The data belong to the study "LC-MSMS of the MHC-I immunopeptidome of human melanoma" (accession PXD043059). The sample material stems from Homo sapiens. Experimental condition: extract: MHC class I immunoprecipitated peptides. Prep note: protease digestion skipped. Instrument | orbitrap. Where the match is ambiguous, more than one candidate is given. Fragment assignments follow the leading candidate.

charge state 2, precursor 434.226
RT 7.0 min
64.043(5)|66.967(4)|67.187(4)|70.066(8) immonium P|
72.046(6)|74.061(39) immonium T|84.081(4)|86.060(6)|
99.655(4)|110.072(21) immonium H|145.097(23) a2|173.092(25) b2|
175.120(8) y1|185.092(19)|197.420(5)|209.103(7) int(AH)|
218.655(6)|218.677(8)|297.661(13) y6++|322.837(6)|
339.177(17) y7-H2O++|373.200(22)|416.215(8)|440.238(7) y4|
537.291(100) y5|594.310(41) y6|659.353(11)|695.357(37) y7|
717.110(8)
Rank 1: ATTGPGAHR
Certainty: firm, 99%
Other candidates: none close
Modified residues: none; Cleavages seen: 5 of 8; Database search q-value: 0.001; Protein: Structure-specific endonuclease subunit SLX4 (SLX4, Q8IY92); Position in protein: 1647-1655; Precursor neutral mass: 866.437 Da; Residues whose order the peaks leave open: A1-T2, G6-H8